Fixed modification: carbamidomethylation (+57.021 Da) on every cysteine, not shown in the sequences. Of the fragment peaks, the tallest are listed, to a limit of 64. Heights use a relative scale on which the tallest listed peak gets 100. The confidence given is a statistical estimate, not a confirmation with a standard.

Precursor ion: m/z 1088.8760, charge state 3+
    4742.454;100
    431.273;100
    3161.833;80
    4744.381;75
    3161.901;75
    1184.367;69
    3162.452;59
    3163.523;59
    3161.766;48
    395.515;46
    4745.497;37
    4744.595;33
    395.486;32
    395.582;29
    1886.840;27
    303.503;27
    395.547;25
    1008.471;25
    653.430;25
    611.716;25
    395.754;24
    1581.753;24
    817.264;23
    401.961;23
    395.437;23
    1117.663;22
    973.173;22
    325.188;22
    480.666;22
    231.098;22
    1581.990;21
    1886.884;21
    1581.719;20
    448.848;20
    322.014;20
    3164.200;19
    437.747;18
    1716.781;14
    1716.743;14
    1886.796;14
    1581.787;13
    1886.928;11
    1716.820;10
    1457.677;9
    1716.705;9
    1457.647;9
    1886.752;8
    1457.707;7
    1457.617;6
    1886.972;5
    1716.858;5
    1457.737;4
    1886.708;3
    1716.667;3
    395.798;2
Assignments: 431.273 y4; 1008.471 y9; 1716.743 y15; 1886.884 y17
Rank 1: VLITEADPINALQAVMEGYEVTTMEDGAKR (0.60)
Neutral mass: 3263.606 Da

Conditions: The sample originates from Schistosoma mansoni. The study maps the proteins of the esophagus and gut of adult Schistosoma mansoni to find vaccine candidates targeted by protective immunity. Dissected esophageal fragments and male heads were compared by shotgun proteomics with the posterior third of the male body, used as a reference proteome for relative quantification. The sample: material: esophageal fragment; time: adult, 45 days after mouse infection. Digestion of the proteins employed trypsin.